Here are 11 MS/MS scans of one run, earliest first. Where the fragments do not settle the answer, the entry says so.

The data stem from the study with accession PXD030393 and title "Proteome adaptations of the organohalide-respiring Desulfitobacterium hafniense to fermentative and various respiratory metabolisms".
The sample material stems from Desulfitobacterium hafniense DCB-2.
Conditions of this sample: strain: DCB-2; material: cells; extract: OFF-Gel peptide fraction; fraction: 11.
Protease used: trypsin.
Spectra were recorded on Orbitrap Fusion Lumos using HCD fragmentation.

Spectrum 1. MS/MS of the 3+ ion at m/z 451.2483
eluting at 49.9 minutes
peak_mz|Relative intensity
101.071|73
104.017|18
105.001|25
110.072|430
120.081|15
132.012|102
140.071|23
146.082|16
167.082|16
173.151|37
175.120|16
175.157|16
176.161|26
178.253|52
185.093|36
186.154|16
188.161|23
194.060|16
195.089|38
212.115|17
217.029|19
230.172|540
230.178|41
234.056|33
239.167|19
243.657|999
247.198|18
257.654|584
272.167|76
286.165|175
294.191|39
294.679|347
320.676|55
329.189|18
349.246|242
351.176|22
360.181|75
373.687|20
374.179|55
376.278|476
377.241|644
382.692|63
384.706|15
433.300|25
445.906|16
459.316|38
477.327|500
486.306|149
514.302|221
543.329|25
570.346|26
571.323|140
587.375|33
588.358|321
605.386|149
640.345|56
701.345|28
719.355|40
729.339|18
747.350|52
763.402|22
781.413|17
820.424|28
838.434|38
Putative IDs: unknown

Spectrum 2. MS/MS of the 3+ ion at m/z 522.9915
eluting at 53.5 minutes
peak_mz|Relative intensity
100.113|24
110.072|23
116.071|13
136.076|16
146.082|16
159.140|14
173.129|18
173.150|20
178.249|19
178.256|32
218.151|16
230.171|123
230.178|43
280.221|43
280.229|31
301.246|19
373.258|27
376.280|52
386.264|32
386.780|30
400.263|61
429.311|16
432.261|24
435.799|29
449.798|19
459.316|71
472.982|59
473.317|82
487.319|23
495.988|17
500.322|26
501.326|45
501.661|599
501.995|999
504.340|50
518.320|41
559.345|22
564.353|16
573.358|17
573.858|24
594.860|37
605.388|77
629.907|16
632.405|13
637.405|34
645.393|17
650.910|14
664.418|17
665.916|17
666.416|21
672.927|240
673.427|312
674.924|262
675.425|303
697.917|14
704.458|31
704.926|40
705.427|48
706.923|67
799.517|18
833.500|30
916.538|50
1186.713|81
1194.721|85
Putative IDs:
#1 (tmt)-K(tmt)M(ox)EVTQK(tmt), 85%
Marked peaks: cleaved tag = 230.171, y1+ = 376.280, b3++ = 432.261, parent-CH4SO+++ = 501.661, parent-CH4SO+++ M+1 = 501.995, y2+ = 504.340, y3+ = 605.388, y4+ = 704.458, b3-CH4SO+ = 799.517, y5+ = 833.500, y6-CH4SO+ = 916.538

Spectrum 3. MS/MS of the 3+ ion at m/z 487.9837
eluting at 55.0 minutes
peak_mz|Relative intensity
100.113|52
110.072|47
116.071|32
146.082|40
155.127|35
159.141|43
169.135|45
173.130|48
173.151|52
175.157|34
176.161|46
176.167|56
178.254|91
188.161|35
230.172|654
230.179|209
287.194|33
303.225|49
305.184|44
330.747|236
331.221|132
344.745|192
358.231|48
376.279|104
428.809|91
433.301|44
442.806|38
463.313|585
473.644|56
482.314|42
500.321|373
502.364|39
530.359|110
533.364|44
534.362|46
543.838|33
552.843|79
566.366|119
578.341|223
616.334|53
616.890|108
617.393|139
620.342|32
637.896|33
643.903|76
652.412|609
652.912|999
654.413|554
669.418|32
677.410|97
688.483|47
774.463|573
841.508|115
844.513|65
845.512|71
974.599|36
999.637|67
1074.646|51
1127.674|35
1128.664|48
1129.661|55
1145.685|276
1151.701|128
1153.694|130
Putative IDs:
#1 (tmt)-TK(tmt)PVDSK(tmt), 99%
Marked peaks: cleaved tag = 230.172, a1+ = 303.225, b1+ = 331.221, b2++ = 344.745, y1+ = 376.279, b4++ = 442.806, y2+ = 463.313, parent-NH3+++ = 482.314, b5++ = 500.321, b6++ = 543.838, y6++ = 566.366, y3+ = 578.341, internal-K(tmt)PVD = 669.418, y4+ = 677.410, b2+ = 688.483, y5+ = 774.463, b5+ = 999.637

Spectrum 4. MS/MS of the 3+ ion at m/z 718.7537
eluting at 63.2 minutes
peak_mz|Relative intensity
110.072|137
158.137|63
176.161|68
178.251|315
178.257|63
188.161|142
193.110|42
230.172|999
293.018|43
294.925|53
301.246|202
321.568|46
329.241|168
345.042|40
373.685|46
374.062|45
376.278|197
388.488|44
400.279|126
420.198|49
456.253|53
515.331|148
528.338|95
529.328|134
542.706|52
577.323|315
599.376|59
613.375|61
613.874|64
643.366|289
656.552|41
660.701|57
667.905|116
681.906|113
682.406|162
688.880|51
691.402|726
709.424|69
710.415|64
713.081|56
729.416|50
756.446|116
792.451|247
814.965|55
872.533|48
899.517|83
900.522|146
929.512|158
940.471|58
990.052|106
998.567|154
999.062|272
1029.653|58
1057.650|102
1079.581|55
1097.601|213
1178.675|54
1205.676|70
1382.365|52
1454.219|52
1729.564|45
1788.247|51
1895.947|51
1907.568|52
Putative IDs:
#1 (tmt)-VAQDGK(tmt)PAHTPW(diox)K(tmt), 90%
Marked peaks: Imm-H = 110.072, cleaved tag = 230.172, a1+ = 301.246, b1+ = 329.241, y1+ = 376.278, b2+ = 400.279, y5-H2O++ = 456.253, b3+ = 528.338, b6++ = 529.328, y2-NH3+ = 577.323, b8++ = 613.375, b8++ M+1 = 613.874, b4+ = 643.366, b9++ = 681.906, b9++ M+1 = 682.406, y3+ = 691.402, parent-NH3+++ = 713.081, y9++ = 756.446, y4+ = 792.451, y5+ = 929.512, a6+ = 1029.653, b6+ = 1057.650, y7+ = 1097.601

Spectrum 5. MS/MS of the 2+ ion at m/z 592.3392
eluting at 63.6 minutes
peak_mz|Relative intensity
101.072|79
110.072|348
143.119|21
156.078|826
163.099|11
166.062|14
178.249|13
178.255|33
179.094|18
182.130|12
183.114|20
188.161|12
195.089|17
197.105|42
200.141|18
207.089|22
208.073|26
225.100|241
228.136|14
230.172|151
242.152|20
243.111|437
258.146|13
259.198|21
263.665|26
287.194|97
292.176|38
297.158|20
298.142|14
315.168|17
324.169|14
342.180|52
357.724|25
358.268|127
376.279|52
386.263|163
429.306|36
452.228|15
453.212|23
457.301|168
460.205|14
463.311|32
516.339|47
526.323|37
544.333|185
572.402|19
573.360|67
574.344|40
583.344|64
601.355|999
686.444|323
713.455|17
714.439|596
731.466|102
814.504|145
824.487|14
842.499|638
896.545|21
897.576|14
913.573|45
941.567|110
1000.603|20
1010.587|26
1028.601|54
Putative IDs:
#1 (tmt)-GVASGIQVSH, 99%
Marked peaks: Imm-Q = 101.072, Imm-H = 110.072, y1+ = 156.078, internal-QV-CO = 200.141, y2-H2O+ = 225.100, internal-QV = 228.136, cleaved tag = 230.172, internal-IQ = 242.152, y2+ = 243.111, internal-VAS = 258.146, a1+ = 259.198, b1+ = 287.194, internal-QVS-H2O = 297.158, internal-QVS = 315.168, y3-H2O+ = 324.169, y3+ = 342.180, a2+ = 358.268, b2+ = 386.263, a3+ = 429.306, y4-H2O+ = 452.228, y4-NH3+ = 453.212, b3+ = 457.301, a4+ = 516.339, b4-H2O+ = 526.323, b4+ = 544.333, a5+ = 573.360, b5-H2O+ = 583.344, b5+ = 601.355, a6+ = 686.444, b6+ = 714.439, a7+ = 814.504, b7-H2O+ = 824.487, b7+ = 842.499, a8+ = 913.573, b8+ = 941.567, a9+ = 1000.603, b9-H2O+ = 1010.587, b9+ = 1028.601

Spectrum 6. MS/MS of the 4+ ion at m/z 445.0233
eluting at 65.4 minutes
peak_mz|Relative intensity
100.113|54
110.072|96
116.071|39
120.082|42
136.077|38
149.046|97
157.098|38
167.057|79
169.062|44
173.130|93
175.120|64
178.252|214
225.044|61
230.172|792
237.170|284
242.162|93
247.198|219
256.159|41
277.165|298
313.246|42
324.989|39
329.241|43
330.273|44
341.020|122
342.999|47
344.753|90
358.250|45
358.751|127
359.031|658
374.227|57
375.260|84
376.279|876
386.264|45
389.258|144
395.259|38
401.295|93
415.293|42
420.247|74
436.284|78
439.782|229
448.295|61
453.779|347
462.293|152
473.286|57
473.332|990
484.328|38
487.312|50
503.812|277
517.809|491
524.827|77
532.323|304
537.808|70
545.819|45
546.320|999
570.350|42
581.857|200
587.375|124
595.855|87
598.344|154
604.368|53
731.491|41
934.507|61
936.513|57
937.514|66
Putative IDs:
#1 (tmt)-W(kyn)K(tmt)EQGVNPK(tmt), 90%
Marked peaks: internal-GV = 157.098, cleaved tag = 230.172, y2++ = 237.170, y1+ = 376.279, b2++ = 389.258, b1+ = 420.247, b3++ = 453.779, y2+ = 473.332, internal-K(tmt)E = 487.312, b4++ = 517.809, b5-NH3++ = 537.808, b5++ = 546.320, y3-NH3+ = 570.350, y3+ = 587.375, b6++ = 595.855

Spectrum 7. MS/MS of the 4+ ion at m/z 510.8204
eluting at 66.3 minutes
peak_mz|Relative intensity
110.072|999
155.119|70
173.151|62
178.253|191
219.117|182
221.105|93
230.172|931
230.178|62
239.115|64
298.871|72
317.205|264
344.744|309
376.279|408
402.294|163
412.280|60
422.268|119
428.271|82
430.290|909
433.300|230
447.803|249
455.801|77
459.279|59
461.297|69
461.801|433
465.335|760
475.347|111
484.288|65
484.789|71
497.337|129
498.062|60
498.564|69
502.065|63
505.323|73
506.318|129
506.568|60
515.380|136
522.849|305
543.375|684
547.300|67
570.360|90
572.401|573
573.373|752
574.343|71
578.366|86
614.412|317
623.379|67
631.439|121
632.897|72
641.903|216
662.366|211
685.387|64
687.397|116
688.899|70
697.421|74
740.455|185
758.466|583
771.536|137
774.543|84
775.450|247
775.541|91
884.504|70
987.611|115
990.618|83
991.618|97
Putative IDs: no reliable match

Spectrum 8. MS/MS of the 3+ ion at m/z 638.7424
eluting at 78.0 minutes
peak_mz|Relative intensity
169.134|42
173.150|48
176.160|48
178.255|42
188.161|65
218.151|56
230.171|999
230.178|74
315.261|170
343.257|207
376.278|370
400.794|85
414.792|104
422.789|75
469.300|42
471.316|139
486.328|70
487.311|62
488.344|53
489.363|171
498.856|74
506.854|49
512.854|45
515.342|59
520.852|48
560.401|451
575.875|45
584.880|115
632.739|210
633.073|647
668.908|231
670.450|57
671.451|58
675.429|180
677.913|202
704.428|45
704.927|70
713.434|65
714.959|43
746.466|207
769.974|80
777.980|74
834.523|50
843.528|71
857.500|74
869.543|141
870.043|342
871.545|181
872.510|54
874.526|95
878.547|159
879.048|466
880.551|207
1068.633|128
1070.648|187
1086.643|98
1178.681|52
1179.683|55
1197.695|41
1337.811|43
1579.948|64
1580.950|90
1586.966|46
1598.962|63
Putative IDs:
#1 (tmt)-IQK(tmt)P(ox)VQADALK(tmt), 60%
Marked peaks: cleaved tag = 230.171, a1+ = 315.261, b1+ = 343.257, y1+ = 376.278, b3++ = 414.792, b2+ = 471.316, internal-QK(tmt) = 486.328, y2+ = 489.363, b5++ = 520.852, y3+ = 560.401, b6-H2O++ = 575.875, b6++ = 584.880, parent-H2O+++ = 632.739, parent-NH3+++ = 633.073, b8-H2O++ = 668.908, y4+ = 675.429, b8++ = 677.913, b9-H2O++ = 704.428, b9-H2O++ M+1 = 704.927, b9++ = 713.434, y5+ = 746.466, b10++ = 769.974, y6-NH3+ = 857.500, y6+ = 874.526, y8-H2O+ = 1068.633, y8+ = 1086.643

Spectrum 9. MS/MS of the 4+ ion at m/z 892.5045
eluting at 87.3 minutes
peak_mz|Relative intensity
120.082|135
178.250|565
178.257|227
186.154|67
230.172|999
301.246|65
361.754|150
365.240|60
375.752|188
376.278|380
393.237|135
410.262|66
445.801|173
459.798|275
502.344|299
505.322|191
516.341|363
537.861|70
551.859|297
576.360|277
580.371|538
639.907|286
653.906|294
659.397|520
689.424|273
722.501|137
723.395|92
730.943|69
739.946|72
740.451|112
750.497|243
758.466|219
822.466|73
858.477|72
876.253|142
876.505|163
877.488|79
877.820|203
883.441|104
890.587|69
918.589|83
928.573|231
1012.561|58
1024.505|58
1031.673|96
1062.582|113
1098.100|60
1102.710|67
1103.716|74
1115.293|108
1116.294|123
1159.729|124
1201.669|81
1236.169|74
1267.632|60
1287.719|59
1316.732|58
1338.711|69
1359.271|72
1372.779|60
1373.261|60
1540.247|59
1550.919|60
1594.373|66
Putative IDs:
#1 (tmt)-YK(tmt)PALAGFATTN(deam)HK(tmt)GATGDGIVMAEK(tmt) via the M+1 peak, 75%
#2 (tmt)-YK(tmt)PALAGFATTNHK(tmt)GATGDGIVMAEK(tmt) via the M+2 peak, 15%
Marked peaks for the first candidate: Imm-F = 120.082, cleaved tag = 230.172, a1+ = 365.240, b2++ = 375.752, y1+ = 376.278, b1+ = 393.237, b4++ = 459.798, y2+ = 505.322, b5++ = 516.341, b6++ = 551.859, y3+ = 576.360, b7++ = 580.371, b8++ = 653.906, b9++ = 689.424, a2+ = 722.501, b10-H2O++ = 730.943, b10++ = 739.946, b10++ M+1 = 740.451, b2+ = 750.497, b4+ = 918.589, b5+ = 1031.673, b6+ = 1102.710, b6+ M+1 = 1103.716, b7+ = 1159.729

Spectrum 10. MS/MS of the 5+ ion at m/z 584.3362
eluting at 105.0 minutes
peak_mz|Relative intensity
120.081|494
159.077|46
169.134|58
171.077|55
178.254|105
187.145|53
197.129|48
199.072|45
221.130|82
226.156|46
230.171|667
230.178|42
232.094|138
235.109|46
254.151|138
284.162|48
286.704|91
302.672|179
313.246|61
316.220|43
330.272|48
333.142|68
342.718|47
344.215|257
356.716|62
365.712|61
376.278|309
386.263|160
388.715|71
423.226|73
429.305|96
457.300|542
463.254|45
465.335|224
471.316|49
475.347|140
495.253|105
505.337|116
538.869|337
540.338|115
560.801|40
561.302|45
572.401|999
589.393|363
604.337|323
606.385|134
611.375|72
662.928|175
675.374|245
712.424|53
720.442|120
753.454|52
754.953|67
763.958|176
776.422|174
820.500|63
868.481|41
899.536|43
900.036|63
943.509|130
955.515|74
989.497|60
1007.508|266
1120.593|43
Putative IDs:
#1 (tmt)-NLM(diox)ATSQIGTLSDFTFK(tmt)PVK(tmt), 85%
Marked peaks: Imm-F = 120.081, internal-GT = 159.077, internal-PV-CO = 169.134, internal-PV = 197.129, cleaved tag = 230.171, y3++ = 286.704, a1+ = 316.220, b1+ = 344.215, y1+ = 376.278, a2+ = 429.305, b2+ = 457.300, y4++ = 465.335, y2+ = 475.347, internal-FK(tmt) = 505.337, y5++ = 538.869, y3+ = 572.401, y6++ = 589.393, internal-TFK(tmt) = 606.385, y7++ = 662.928, y8++ = 720.442, internal-FTFK(tmt) = 753.454, y9-H2O++ = 754.953, y9++ = 763.958, y10++ = 820.500, y12++ = 899.536, y12++ M+1 = 900.036, b7-H2O+ = 989.497, b7+ = 1007.508, b8+ = 1120.593

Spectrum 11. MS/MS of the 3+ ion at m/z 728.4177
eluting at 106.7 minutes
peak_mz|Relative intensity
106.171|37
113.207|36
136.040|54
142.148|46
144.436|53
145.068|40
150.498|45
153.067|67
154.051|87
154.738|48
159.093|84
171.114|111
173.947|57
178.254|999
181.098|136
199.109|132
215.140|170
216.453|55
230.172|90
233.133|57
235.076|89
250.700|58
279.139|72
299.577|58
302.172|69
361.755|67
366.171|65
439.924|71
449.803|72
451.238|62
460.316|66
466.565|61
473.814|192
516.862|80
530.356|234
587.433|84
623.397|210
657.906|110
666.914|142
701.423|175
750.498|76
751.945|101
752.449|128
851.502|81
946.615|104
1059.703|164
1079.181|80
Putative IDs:
#1 (tmt)-K(tmt)YPVIWSSTPTVSM(ox)L, 99%
Marked peaks: Imm-W = 159.093, y2-CH4SO+ = 215.140, cleaved tag = 230.172, y2+ = 279.139, y3-CH4SO+ = 302.172, y3+ = 366.171, b4++ = 473.814, b5++ = 530.356, b1+ = 587.433, b6++ = 623.397, b7-H2O++ = 657.906, b7++ = 666.914, b8-H2O++ = 701.423, b2+ = 750.498, b9-H2O++ = 751.945, b9-H2O++ M+1 = 752.449, b4+ = 946.615, b5+ = 1059.703